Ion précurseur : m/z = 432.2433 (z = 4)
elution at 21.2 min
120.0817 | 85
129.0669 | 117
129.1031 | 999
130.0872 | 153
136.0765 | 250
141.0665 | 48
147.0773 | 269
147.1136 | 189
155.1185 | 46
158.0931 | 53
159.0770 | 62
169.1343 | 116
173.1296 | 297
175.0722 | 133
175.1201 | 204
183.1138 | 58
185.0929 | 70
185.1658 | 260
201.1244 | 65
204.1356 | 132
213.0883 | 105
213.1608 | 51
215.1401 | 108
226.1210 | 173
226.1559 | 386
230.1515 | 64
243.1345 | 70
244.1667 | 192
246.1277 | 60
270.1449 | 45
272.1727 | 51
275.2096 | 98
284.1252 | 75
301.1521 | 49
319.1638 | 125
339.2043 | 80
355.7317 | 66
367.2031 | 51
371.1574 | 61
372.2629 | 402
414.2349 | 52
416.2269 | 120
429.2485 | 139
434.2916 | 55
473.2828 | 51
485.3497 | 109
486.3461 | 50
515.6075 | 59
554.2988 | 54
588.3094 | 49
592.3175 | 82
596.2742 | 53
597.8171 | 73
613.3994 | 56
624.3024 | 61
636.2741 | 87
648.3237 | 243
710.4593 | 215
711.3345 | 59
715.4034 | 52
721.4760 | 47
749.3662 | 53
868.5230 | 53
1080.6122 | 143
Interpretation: SSIETKPDASPQLPKK 0.99
Elemental formula: C75H128N20O26 | Theoretical neutral mass: 1724.9309 Da | Cleavages seen: 9 of 15 | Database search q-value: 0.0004 | Source protein: Protein Aster-B (Gramd1b, Q80TI0) | Precursor neutral mass: 1724.944 Da
Assignments:
* 129.10 = y1-H2O
* 372.26 = y3
* 147.08 = a2
* 710.46 = y6
* 147.11 = y1
* 130.09 = y1-NH3
* 1080.61 = y10
* 175.07 = b2
* 485.35 = y4
* 275.21 = y2
* 339.20 = int(PQL)
* 284.13 = int(PDA)
* 355.73 = y6 2+
* 371.16 = int(PDAS)
* 613.40 = y5
* 868.52 = y8
* 596.27 = int(PDASPQ)
* 270.14 = b3-H2O

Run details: Sample source (organism): Mus musculus. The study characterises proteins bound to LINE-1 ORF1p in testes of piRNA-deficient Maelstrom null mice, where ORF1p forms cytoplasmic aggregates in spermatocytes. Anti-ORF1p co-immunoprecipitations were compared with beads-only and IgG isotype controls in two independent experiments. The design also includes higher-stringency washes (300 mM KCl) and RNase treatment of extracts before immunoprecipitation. Anti-ORF1p antibody on Dynabeads M-270 Epoxy, testis extracts; beads dissolved in SDS/DTT, in-solution trypsin digestion, desalting; nanoLC (UltiMate 3000, PicoFrit C18, 3-36% acetonitrile) on Q Exactive; Proteome Discoverer SEQUEST, PSM counts. Enzyme: trypsin. MS2 spectra: HCD, acquired on Q Exactive.